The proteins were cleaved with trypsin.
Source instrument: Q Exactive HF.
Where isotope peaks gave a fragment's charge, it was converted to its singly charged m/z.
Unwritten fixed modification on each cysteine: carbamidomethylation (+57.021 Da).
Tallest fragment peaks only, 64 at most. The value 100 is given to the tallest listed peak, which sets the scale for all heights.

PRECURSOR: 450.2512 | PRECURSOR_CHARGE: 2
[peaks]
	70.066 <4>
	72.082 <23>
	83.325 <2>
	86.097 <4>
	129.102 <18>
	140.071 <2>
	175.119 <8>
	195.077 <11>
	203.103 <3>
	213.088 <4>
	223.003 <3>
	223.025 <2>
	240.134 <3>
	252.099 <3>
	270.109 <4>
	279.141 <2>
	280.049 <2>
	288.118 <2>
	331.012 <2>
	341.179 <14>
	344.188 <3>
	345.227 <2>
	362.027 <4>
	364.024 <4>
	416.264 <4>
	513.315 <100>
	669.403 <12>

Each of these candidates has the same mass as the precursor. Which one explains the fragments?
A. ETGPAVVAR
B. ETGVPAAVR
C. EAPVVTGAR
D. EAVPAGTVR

Candidate B. The matched b and y ions number 4 for A, 6 for B, 1 for C and 1 for D.

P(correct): 99%
Assignments: imm. P at 70.066, imm. V at 72.082, y1 at 175.119, a2 at 203.103, b2-H2O at 213.088, int(PAA) at 240.134, b3-H2O at 270.109, b3 at 288.118, y3 at 345.227, y4 at 416.264, y5 at 513.315, y7 at 669.403